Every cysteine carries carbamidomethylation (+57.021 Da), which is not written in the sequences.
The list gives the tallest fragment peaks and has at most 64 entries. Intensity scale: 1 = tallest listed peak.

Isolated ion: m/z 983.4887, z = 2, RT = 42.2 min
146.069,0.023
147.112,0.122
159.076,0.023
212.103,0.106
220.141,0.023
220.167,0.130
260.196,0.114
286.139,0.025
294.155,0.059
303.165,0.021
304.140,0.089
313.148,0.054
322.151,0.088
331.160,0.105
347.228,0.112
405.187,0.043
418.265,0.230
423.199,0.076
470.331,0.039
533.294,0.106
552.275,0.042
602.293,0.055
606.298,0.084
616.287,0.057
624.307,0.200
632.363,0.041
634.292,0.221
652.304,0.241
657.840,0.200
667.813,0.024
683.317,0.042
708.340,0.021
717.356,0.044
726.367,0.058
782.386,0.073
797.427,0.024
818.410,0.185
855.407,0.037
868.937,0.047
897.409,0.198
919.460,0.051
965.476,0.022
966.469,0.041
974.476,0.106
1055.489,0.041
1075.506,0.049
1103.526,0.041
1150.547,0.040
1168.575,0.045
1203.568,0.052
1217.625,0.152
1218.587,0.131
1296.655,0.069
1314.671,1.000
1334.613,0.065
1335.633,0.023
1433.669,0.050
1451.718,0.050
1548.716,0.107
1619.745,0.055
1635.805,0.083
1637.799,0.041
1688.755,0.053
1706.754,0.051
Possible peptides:
  ASATPSHPPTQQMVDASIK - confident
Formula: C83H136N24O29S | Calculated mass: 1964.9626 Da | Error: +0.1 ppm | Cleavages seen: 14 of 18 | Order not shown by the fragments: A1-S2, P5-S6, P9-Q11
Fragment assignments:
146.069,0.023 unassigned
147.112,0.122 y1
159.076,0.023 b2
212.103,0.106 b3-H2O
220.141,0.023 unassigned
220.167,0.130 unassigned
260.196,0.114 y2
286.139,0.025 int TPS
294.155,0.059 unassigned
303.165,0.021 a4
304.140,0.089 int PSH-H2O
313.148,0.054 b4-H2O
322.151,0.088 int PSH
331.160,0.105 b4
347.228,0.112 y3
405.187,0.043 unassigned
418.265,0.230 y4
423.199,0.076 int TPSH
470.331,0.039 unassigned
533.294,0.106 y5
552.275,0.042 y10-NH3^2+
602.293,0.055 b12^2+
606.298,0.084 unassigned
616.287,0.057 unassigned
624.307,0.200 a7
632.363,0.041 y6
634.292,0.221 b7-H2O
652.304,0.241 b7
657.840,0.200 y12^2+
667.813,0.024 b13^2+
683.317,0.042 int PPTQQM
708.340,0.021 b14-H2O^2+
717.356,0.044 b14^2+
726.367,0.058 y13^2+
782.386,0.073 unassigned
797.427,0.024 unassigned
818.410,0.185 y15^2+
855.407,0.037 unassigned
868.937,0.047 y16^2+
897.409,0.198 unassigned
919.460,0.051 unassigned
965.476,0.022 unassigned
966.469,0.041 unassigned
974.476,0.106 p-H2O^2+
1055.489,0.041 unassigned
1075.506,0.049 b11
1103.526,0.041 y10-NH3
1150.547,0.040 unassigned
1168.575,0.045 unassigned
1203.568,0.052 b12
1217.625,0.152 y11
1218.587,0.131 unassigned
1296.655,0.069 y12-H2O
1314.671,1.000 y12
1334.613,0.065 b13
1335.633,0.023 unassigned
1433.669,0.050 b14
1451.718,0.050 y13
1548.716,0.107 b15
1619.745,0.055 b16
1635.805,0.083 y15
1637.799,0.041 unassigned
1688.755,0.053 b17-H2O
1706.754,0.051 b17

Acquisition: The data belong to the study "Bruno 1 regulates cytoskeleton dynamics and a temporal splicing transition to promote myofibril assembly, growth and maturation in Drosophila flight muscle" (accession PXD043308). organism=Drosophila melanogaster. The sample: material: flight muscle. The proteins were cleaved with trypsin. These are HCD spectra acquired on Q Exactive HF.